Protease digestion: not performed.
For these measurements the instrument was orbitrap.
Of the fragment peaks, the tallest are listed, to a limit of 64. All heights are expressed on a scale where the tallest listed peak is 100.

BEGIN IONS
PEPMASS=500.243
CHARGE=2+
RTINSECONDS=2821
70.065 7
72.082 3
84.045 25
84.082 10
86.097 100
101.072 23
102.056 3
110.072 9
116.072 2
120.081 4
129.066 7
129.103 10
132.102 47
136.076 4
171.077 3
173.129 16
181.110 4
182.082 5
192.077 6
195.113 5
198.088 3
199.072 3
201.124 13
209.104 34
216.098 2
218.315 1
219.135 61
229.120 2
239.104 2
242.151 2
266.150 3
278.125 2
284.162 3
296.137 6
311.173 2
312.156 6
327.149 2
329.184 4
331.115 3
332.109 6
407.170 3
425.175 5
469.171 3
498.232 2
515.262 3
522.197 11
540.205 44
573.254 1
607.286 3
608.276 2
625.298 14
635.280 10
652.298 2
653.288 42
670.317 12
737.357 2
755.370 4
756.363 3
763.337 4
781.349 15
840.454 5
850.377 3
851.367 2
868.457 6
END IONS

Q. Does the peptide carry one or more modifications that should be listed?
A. No modifications to list.

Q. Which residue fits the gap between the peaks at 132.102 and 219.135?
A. The observed gap, 87.033, agrees with the residue mass of serine (S), 87.032.

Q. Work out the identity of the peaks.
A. 84.045 -> immonium E-H2O | 86.097 -> immonium L/I | 101.072 -> immonium Q | 102.056 -> immonium E | 110.072 -> immonium H | 132.102 -> y1 | 181.110 -> a2 | 198.088 -> internal QS-H2O | 201.124 -> y2-H2O | 209.104 -> b2 | 216.098 -> internal QS | 219.135 -> y2 | 229.120 -> internal DL | 242.151 -> internal LQ | 278.125 -> b3-H2O | 296.137 -> b3 | 327.149 -> b6²⁺ | 329.184 -> y3-H2O | 332.109 -> internal SED | 407.170 -> b4-H2O | 425.175 -> b4 | 469.171 -> internal HSED | 522.197 -> b5-H2O | 540.205 -> b5 | 625.298 -> a6 | 635.280 -> b6-H2O | 653.288 -> b6 | 763.337 -> b7-H2O | 781.349 -> b7 | 850.377 -> b8-H2O

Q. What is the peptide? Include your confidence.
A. AHSEDLQSL, probability 99%

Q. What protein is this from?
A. Caspase-9 (CASP9, P55211), residues 375 to 383.

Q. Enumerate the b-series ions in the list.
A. b2, b3, b4, b5, b6 and b7.

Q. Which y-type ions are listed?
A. y1 and y2.

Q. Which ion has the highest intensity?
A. m/z 86.097 = immonium L/I; the immonium ion of leucine or isoleucine.